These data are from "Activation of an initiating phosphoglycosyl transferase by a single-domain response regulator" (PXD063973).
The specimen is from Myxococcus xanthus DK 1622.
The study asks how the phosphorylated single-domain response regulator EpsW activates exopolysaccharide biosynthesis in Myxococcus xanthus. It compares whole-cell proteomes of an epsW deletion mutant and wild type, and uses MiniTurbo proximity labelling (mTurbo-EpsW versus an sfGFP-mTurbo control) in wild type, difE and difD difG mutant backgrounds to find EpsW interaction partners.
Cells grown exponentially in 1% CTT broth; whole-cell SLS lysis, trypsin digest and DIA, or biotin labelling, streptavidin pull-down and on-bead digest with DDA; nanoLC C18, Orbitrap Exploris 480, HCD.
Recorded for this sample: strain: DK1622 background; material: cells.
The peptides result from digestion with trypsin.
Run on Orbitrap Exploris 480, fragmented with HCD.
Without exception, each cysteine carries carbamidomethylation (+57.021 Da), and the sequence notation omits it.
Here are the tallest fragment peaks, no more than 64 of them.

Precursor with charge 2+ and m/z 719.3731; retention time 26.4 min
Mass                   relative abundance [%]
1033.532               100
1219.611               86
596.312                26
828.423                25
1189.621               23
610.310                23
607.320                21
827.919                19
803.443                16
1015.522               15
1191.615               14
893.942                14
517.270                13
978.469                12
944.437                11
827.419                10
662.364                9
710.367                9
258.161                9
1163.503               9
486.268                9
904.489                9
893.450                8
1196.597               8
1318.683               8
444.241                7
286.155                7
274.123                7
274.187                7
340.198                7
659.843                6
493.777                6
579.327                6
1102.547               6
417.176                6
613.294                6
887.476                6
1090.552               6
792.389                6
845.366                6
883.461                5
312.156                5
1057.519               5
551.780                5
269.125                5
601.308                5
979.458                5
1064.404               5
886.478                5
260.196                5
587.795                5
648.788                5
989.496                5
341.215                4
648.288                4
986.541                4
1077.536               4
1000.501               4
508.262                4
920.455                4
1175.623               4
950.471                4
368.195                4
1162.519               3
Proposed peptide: LQVEHPVTEWVT, probability 0.99
PTMs: none | Formula: C66H100N16O20 | Precursor error: +1.2 ppm | Termini: one end was not made by the enzyme
Ion assignments:
m/z 258.161: internal WV-CO
m/z 286.155: internal WV
m/z 341.215: b3
m/z 417.176: internal TEW
m/z 508.262: b9-H2O++
m/z 517.270: b9++
m/z 579.327: a5
m/z 601.308: b10-H2O++
m/z 607.320: b5
m/z 610.310: b10++
m/z 613.294: internal PVTEW
m/z 659.843: b11++
m/z 710.367: p-H2O++
m/z 803.443: b7
m/z 886.478: b8-H2O
m/z 904.489: b8
m/z 950.471: y8-H2O
m/z 1015.522: b9-H2O
m/z 1033.532: b9
m/z 1191.615: a10
m/z 1196.597: y10
m/z 1219.611: b10
m/z 1318.683: b11